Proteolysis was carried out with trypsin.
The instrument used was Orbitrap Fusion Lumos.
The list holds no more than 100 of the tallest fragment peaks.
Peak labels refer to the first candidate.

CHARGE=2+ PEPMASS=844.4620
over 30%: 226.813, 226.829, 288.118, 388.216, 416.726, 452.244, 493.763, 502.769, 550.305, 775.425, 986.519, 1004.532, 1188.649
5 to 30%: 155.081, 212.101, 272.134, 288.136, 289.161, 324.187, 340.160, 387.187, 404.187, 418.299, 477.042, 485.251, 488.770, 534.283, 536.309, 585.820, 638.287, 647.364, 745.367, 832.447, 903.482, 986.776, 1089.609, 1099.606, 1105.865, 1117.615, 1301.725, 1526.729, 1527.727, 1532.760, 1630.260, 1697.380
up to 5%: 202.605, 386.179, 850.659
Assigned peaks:
m/z 288.118: y3
m/z 387.187: y4
m/z 534.283: b2
m/z 647.364: b3
m/z 775.425: b4
m/z 832.447: b5
m/z 903.482: b6
m/z 986.519: b7-H2O
m/z 1004.532: b7
m/z 1099.606: b8-H2O
m/z 1117.615: b8
m/z 1188.649: b9
m/z 1301.725: b10
Sequence: [TMTpro]-NDLQGATLAIVPGD
Confidence: secure, 99%
Modifications: a TMTpro tag on the N-terminus | Formula: C67[13C]7H123N17[15N]2O25 | Calculated mass: 1686.9113 Da | Error: -1.1 ppm | Intensity explained: 37% | Termini: one end was not made by the enzyme | Order not fixed by the main ion series: N1-D2, P12-D14